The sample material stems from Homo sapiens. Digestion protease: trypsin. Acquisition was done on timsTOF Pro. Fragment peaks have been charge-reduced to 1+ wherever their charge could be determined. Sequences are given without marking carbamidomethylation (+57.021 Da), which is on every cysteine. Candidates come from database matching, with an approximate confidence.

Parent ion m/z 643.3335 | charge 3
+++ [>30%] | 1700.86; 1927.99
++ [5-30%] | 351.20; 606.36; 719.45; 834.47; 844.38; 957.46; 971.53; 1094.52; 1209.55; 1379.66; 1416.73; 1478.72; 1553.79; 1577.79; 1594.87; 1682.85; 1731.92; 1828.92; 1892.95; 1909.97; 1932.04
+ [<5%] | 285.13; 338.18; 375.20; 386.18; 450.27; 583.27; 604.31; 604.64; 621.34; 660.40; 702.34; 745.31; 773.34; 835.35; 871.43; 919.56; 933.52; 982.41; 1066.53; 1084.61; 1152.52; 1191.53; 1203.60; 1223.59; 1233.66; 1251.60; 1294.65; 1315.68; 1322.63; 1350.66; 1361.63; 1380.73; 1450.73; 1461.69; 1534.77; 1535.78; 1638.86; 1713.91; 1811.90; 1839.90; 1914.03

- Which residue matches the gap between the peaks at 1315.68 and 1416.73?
  The gap comes to 101.05. The residue that fits is threonine (T), residue mass 101.05.

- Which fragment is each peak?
  y3: 351.20
y4: 450.27
y6: 606.36
y7: 719.45
y8: 834.47
y9: 971.53
y10: 1084.61
y12: 1315.68
y13: 1416.73
y14: 1553.79
y15: 1700.86
y16: 1828.92
b3: 375.20
b6: 773.34
b7: 844.38
b8: 957.46
b9: 1094.52
b10: 1209.55
b11: 1322.63
b12: 1379.66
b13: 1478.72
b14: 1577.79
y14-18: 1535.78
y15-18: 1682.85
y16-17: 1811.90
b10-18: 1191.53
b12-18: 1361.63
b13-17: 1461.69
a9: 1066.53
a13: 1450.73
prec: 1927.99
internal-FH: 285.13

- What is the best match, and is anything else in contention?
  VQFHTCAIHDLGVVFGK - 0.99

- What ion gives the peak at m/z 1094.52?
  Ion: b9. m/z: 1094.52. Corresponds to the first 9 residues (VQFHTCAIH), charge 1+.

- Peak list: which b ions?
  b3, b6, b7, b8, b9, b10, b11, b12, b13 and b14.

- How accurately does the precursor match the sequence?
  The calculated m/z equals 643.3331; accordingly, the error equals +0.6 ppm.

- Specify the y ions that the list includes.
  y3, y4, y6, y7, y8, y9, y10, y12, y13, y14, y15 and y16.